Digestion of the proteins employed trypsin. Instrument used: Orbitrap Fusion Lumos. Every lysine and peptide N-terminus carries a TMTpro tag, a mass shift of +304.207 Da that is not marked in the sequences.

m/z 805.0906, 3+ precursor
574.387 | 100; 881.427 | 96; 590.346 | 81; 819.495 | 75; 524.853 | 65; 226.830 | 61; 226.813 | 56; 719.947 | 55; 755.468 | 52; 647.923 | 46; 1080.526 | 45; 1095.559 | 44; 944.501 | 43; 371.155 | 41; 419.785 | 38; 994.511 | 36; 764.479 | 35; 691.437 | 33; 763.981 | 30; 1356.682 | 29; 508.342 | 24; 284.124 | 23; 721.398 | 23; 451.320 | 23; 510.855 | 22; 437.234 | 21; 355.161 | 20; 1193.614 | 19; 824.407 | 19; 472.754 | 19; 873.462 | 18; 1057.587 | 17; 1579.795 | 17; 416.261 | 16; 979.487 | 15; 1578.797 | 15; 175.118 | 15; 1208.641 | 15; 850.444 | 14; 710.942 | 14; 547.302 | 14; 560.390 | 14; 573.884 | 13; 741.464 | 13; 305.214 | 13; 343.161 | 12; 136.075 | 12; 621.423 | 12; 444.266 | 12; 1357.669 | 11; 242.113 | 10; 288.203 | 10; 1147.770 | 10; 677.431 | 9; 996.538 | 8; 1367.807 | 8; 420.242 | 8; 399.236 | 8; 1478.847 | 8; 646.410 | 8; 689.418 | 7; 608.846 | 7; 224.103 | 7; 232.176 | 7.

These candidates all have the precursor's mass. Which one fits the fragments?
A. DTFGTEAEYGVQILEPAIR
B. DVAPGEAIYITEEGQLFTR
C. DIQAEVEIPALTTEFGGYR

The peptide is DVAPGEAIYITEEGQLFTR (B). Ion matches (b and y): 4 for A, 12 for B and 2 for C.

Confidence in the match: 99%
Fragment assignments: 175.118 is y1 | 721.398 is y6 | 850.444 is y7 | 979.487 is y8 | 1080.526 is y9 | 1193.614 is y10 | 1356.682 is y11 | 420.242 is b1 | 590.346 is b3 | 873.462 is b6 | 944.501 is b7 | 1057.587 is b8 | 284.124 is PGE internal | 355.161 is APGE internal | 136.075 is imm(Y) | 305.214 is cleaved tag
Looks chimeric with: TKPIVFSGAQPSGELTIGNYMGALR (4+, m/z 804.70): 288.203 is y2 | 416.261 is y4 | 547.302 is y5 | 824.407 is y7 | 881.427 is y8 | 994.511 is y9 | 1095.559 is y10 | 1147.770 is b5 | 1208.641 is y11 | 1578.797 is y15